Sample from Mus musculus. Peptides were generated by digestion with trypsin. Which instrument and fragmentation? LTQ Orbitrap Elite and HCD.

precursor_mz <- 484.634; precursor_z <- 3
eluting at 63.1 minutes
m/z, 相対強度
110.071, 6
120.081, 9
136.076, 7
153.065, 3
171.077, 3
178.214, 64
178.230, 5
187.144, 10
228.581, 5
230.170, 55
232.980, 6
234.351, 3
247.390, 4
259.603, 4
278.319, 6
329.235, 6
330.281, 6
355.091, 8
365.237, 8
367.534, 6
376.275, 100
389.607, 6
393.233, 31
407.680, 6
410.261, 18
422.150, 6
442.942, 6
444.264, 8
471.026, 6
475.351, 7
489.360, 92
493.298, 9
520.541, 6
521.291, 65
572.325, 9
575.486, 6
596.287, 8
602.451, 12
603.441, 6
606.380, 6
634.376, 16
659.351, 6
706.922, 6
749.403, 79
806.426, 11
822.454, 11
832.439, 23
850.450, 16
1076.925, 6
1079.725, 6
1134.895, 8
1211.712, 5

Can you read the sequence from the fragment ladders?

Neutral mass 1450.880 Da (precursor m/z 484.634, 3+).

b series, N-terminal residue first, counted from a proton (1.007):
b1 393.233: +392.226 = Y with the terminal +229.16
b2 521.291: +128.058 = Q
b3 634.376: +113.085 = L/I
b4 749.403: +115.027 = D
b5 850.450: +101.047 = T
What remains between the final b ion and the whole peptide (MH+, less water)? 583.43 = an unresolved gap

These singly charged ions give only part of the sequence: (tmt)-YQLDT[gap 583.43]. L is written for L/I.

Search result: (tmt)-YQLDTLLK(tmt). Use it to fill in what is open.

The gap of 583.43 is LLK(tmt), calculated 583.426.
The peptide's calculated mass is 1450.880 Da.

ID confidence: confident
Peak annotations:
- 376.275: y1
- 489.360: y2
- 393.233: b1
- 521.291: b2
- 634.376: b3
- 749.403: b4
- 850.450: b5
- 832.439: b5-H2O
- 365.237: a1
- 493.298: a2
- 606.380: a3
- 822.454: a5
- 136.076: imm. Y
- 230.170: intact tag